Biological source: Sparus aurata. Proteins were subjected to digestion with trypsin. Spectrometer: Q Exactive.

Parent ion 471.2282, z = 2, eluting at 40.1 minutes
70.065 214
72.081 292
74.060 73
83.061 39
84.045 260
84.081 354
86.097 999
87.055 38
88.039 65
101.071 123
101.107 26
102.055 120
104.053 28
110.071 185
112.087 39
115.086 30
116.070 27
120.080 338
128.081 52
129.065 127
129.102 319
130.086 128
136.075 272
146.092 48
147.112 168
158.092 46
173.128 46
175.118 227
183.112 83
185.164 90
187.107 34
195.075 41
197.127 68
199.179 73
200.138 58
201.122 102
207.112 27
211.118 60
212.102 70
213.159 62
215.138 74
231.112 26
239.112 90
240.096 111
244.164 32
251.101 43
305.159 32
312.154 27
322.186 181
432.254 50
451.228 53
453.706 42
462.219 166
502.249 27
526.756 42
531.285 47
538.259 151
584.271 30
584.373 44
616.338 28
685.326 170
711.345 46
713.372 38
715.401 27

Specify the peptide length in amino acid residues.
The peptide is 7 residues long.

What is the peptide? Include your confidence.
QQFSEFR (confident, 99%)

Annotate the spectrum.
84.045: immonium E-H2O
101.071: a1
102.055: immonium E
112.087: immonium R-NH3
120.080: immonium F
158.092: y1-NH3
175.118: y1
239.112: b2-H2O
240.096: b2-NH3
305.159: y2-NH3
322.186: y2
451.228: y3
462.219: precursor-H2O++
538.259: y4
685.326: y5

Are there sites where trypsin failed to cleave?
Missed sites: 0.

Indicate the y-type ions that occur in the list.
y1, y2, y3, y4 and y5.

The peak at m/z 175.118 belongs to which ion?
The ion observed at m/z 175.118 is y1. It represents the last residue (R), charge 1+.